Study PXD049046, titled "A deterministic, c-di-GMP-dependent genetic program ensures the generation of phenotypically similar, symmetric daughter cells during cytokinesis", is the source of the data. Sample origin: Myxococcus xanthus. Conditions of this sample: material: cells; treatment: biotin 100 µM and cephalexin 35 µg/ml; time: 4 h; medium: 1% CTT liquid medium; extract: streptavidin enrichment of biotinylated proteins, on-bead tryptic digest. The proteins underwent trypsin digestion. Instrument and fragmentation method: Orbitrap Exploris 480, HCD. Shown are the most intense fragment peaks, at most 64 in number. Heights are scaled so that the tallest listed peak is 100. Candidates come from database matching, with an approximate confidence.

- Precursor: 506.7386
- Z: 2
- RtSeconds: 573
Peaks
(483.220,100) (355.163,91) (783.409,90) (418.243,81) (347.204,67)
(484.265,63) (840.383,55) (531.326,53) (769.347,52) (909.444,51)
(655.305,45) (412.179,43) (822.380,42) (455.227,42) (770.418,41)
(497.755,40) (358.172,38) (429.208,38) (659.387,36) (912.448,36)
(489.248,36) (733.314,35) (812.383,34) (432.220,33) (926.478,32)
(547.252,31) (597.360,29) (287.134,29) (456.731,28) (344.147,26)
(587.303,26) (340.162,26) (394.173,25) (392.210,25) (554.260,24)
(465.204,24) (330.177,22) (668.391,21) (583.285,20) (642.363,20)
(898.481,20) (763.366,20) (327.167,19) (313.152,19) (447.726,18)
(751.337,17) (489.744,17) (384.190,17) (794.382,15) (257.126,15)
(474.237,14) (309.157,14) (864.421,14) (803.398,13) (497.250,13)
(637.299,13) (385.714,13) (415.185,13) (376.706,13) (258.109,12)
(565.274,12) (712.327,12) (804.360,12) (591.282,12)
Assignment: ATGGAPGAEGAPG
Match confidence: very strong, 99%
Modifications: none
Formula: C41H65N13O17
Mass error: +0.5 ppm
Explained intensity: 33%
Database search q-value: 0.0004
Protein: Chaperone protein DnaK (dnaK, A0AAE6KSK2)
Position in protein: 598-610
Taxon: Myxococcus xanthus
Measured neutral mass: 1011.463 Da
Termini: one end was not made by the enzyme
Residues whose order the peaks leave open: A1-G4, G7-A8, P12-G13
Peak identities:
483.220,y6-H2O
355.163,int(PGAE)
840.383,b11
769.347,b10
655.305,y8
412.179,y5-H2O
822.380,b11-H2O
455.227,b6
358.172,b5
287.134,b4
340.162,b5-H2O
330.177,a5
583.285,b8
751.337,b10-H2O
637.299,y8-H2O
258.109,int(GAE)
565.274,b8-H2O
712.327,b9